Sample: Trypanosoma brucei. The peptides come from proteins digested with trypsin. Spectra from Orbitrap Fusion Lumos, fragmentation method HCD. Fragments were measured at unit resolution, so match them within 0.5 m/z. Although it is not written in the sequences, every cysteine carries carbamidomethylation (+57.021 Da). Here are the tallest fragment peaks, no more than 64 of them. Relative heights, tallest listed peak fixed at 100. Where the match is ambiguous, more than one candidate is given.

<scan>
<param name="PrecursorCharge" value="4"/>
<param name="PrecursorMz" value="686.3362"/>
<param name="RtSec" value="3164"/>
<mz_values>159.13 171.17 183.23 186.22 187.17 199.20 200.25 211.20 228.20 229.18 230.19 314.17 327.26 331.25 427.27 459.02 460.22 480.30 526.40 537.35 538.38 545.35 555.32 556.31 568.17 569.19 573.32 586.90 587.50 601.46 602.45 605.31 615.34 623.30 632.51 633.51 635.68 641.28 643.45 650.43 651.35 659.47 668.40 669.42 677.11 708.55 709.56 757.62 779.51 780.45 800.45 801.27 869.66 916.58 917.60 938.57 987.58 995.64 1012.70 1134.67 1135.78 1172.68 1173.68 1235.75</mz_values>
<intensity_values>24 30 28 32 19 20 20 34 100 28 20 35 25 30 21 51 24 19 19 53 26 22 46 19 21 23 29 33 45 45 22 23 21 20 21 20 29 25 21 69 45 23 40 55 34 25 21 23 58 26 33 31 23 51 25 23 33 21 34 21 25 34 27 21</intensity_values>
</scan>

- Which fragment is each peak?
  a2 200.25
b2-NH3 211.20
b2 228.20
b3 327.26
y8 2+ 459.02
y4 480.30
y5 537.35
y5 isotope 538.38
b6-H2O 623.30
y6-H2O 632.51
b6 641.28
y6 650.43
y7 779.51
y7 isotope 780.45
y15 2+ or b15-H2O 2+ 869.66
y8 916.58
y8 isotope 917.60
y9 987.58
y10 1134.67
y20-H2O 2+ 1135.78
y11 1235.75

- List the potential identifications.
  - INVQEGINHDNCLTFAHELGFTGR (99%)

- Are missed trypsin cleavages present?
  Missed cleavages: none.

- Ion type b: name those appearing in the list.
  b2, b3 and b6.

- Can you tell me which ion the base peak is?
  That peak, m/z 228.20, is b2: the first 2 residues (IN), charge 1+.